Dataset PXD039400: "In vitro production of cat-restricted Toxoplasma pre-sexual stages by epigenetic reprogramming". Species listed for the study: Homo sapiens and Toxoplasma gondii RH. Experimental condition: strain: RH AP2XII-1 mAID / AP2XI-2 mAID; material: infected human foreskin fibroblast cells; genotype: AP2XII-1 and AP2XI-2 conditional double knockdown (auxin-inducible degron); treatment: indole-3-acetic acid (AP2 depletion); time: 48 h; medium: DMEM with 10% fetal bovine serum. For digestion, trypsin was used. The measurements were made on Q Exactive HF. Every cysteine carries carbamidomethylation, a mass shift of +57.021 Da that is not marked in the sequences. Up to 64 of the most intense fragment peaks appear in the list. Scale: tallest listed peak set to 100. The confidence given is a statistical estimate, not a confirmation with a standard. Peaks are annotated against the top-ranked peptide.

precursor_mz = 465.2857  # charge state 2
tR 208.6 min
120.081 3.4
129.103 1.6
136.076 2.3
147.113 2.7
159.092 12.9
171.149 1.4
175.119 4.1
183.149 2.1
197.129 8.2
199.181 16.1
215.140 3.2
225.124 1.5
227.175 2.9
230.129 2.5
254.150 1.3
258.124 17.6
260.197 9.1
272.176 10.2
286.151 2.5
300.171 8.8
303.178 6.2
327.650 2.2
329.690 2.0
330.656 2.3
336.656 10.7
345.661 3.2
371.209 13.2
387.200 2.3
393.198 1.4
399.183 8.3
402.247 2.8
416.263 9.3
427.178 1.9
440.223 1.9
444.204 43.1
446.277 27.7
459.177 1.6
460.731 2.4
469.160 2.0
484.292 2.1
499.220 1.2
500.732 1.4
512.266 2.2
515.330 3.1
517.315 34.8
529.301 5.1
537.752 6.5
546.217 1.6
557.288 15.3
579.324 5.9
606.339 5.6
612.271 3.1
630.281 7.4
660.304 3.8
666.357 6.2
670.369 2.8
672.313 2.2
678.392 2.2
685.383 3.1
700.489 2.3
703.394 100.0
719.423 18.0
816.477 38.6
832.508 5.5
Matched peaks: {"129.103": "y1-H2O", "147.113": "y1", "159.092": "Imm-W", "199.181": "a2", "227.175": "b2", "230.129": "int. WA-CO", "258.124": "int. WA", "260.197": "y2", "272.176": "int. LW-CO", "300.171": "int. LW", "371.209": "int. LWA", "444.204": "int. WAW", "446.277": "y3", "484.292": "b4", "517.315": "y4", "557.288": "int. LWAW", "670.369": "b5", "703.394": "y5", "816.477": "y6"}
Likeliest peptide: ILWAWIK
Confidence: 0.99
Alternative assignments: none in contention
Mods: none
Calculated monoisotopic mass: 928.5535 Da
Intensity explained: 67%
Bond coverage: 6 of 6
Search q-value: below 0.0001
Measured neutral mass: 928.557 Da
Residues the ladder does not order: none